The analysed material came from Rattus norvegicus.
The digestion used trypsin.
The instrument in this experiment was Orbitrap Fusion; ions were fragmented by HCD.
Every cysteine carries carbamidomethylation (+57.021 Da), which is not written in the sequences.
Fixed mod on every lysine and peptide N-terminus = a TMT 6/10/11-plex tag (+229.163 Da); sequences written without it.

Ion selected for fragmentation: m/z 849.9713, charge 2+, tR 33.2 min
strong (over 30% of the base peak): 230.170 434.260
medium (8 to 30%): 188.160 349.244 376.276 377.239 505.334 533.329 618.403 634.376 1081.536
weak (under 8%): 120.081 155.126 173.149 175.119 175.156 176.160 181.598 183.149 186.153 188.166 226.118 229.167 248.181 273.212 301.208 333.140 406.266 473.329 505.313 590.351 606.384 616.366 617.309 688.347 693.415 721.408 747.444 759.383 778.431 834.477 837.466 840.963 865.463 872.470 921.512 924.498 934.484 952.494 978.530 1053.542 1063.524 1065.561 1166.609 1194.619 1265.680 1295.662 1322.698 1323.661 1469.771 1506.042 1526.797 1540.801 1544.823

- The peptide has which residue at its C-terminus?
  Lysine, i.e. K.

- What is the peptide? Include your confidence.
  FGVTSGSSELEK
Certainty: 0.99

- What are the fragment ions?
  230.170: cleaved tag, 434.260: b2, 376.276: y1, 533.329: b3, 377.239: b1, 505.334: a3, 349.244: a1, 1081.536: b9, 634.376: b4, 618.403: y3, 721.408: b5, 1053.542: a9, 978.530: y7, 778.431: b6, 1166.609: y9, 1065.561: y8, 952.494: b8, 834.477: y5, 865.463: b7, 924.498: a8, 747.444: y4, 406.266: a2, 934.484: b8-H2O, 837.466: a7, 1194.619: b10, 1322.698: y11, 1063.524: b9-H2O, 606.384: a4, 693.415: a5, 1323.661: b11, 921.512: y6, 333.140: internal TSGS, 840.963: parent-H2O^2, 120.081: immonium F, 1295.662: a11, 616.366: b4-H2O, 1265.680: y10

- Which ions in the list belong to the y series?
  y1, y3, y4, y5, y6, y7, y8, y9, y10 and y11.